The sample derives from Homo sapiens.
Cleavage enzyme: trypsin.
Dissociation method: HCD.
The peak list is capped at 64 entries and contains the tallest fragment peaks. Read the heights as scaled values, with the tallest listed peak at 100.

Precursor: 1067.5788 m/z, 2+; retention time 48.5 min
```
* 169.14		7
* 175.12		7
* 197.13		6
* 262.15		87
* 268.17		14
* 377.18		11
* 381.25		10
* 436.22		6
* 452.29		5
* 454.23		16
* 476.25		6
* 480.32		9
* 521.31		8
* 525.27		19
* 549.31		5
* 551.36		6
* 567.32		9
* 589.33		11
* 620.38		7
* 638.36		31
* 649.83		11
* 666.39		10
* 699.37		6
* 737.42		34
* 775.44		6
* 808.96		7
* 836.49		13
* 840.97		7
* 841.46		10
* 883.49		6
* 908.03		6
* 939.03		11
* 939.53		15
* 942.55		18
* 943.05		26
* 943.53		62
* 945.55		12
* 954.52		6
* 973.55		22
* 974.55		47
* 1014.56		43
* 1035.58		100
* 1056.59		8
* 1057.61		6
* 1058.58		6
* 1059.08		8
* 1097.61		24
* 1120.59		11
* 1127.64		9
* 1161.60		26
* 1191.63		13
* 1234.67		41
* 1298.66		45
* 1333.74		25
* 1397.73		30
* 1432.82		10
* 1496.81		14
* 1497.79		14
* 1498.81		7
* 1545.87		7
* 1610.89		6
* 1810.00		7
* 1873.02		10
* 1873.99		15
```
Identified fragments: int PV-CO at 169.14, y1 at 175.12, int PV at 197.13, y2 at 262.15, int APV at 268.17, y3 at 377.18, int PVAL at 381.25, b5-H2O at 436.22, b5 at 454.23, y4 at 476.25, int PVALV at 480.32, b6 at 525.27, y5 at 589.33, b7 at 638.36, y12^2 at 649.83, y13^2 at 699.37, b8 at 737.42, y7 at 775.44, y16-CH4SO^2 at 808.96, b9 at 836.49, y16^2 at 840.97, y18^2 at 939.03, y18^2 isotope at 939.53, y19-CH4SO^2 at 942.55, y19-CH4SO^2 isotope at 943.05, y9 at 943.53, b10 at 973.55, y19^2 at 974.55, y10 at 1014.56, precursor-CH4SO^2 at 1035.58, b11-CH4SO at 1056.59, precursor-H2O^2 at 1058.58, precursor-H2O^2 isotope at 1059.08, y11-CH4SO at 1097.61, b11 at 1120.59, y11 at 1161.60, b12 at 1191.63, y12-CH4SO at 1234.67, y12 at 1298.66, y13-CH4SO at 1333.74, y13 at 1397.73, y14 at 1496.81, b19 at 1873.02
Proposed sequence: ADAPVALVVHM[+15.9949]APASVLVDSR, probability 0.99
Mods: oxidation on M11; Molecular formula: C93H156N26O29S; Monoisotopic mass: 2133.1252 Da; Mass error: +8.3 ppm; From protein: Zinc phosphodiesterase ELAC protein 2 (ELAC2, Q9BQ52); Position in protein: 333-353; Species: Homo sapiens; Neutral mass: 2133.143 Da